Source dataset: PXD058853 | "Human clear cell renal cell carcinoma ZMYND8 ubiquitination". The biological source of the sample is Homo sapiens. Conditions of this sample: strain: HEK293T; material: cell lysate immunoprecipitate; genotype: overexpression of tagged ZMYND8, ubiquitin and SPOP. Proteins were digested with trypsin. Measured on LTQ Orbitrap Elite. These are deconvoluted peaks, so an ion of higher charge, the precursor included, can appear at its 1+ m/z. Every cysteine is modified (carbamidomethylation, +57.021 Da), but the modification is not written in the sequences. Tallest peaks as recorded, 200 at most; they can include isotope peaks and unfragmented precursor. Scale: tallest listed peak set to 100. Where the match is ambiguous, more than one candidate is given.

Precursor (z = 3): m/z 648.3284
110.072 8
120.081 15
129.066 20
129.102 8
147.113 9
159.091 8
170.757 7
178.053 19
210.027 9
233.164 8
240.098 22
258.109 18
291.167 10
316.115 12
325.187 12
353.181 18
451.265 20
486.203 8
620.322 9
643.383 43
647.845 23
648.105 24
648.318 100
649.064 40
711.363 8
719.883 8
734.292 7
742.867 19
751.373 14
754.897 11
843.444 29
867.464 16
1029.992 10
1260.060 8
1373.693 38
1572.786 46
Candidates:
  EQLAQAM(ox)FDHIPVGVGSK (prob. 0.90)
PTMs: oxidation on M7 | Chemical formula: C85H135N23O27S | Monoisotopic mass: 1941.9618 Da | Error: +0.8 ppm | Organism: Homo sapiens | Precursor neutral mass: 1941.963 Da | Order not fixed by the main ion series: E1-Q2, A6-I11, P12-V15, G16-S17
Annotated peaks:
imm H: 110.072
imm F: 120.081
y1-H2O: 129.102
y1: 147.113
b2-H2O: 240.098
b2: 258.109
y3: 291.167
b3-H2O: 353.181
y7: 643.383
y14-NH3²⁺: 742.867
y14²⁺: 751.373
y16²⁺: 843.444
y13: 1373.693
y15: 1572.786